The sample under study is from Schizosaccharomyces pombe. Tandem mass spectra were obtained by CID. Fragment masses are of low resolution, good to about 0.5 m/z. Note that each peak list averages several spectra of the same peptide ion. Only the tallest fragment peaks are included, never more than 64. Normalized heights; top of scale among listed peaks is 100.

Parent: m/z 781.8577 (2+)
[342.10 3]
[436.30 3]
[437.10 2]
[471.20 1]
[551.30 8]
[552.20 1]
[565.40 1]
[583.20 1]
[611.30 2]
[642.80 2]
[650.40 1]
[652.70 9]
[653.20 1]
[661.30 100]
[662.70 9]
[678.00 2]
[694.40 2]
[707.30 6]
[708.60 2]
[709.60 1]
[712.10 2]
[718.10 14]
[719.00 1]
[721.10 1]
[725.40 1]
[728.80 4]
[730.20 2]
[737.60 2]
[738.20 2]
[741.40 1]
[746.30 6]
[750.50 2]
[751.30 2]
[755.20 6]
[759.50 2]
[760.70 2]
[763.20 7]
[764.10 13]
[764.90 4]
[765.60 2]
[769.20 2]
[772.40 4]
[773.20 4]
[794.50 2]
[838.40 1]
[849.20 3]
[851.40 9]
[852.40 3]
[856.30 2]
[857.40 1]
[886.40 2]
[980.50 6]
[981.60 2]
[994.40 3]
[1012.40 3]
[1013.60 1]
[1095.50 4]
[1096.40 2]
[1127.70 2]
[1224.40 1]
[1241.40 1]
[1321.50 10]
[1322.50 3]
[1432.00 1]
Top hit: GALPEDEGSGVDNFR
ID confidence: 99%
Formula: C65H99N19O26; Intensity explained: 63%; Cleavages seen: 9 of 14; Source protein: Urease (ure1, O00084); Species: Schizosaccharomyces pombe; Residues whose order the peaks leave open: G1-A2, P4-E5, G10-V11, N13-R15
Ion assignments:
y3: 436.30
y4: 551.30
y6: 707.30
y8: 851.40
y9: 980.50
y10: 1095.50
y12: 1321.50
y12 2+: 661.30
y13 2+: 718.10
b8: 769.20
b11: 1012.40
b7-H2O: 694.40
b8-H2O: 751.30
b11-H2O: 994.40
y12-H2O 2+ or y12-NH3 2+: 652.70
y4 isotope: 552.20
y8 isotope: 852.40
y9 isotope: 981.60
b11 isotope: 1013.60
y10 isotope: 1096.40
y12 isotope: 1322.50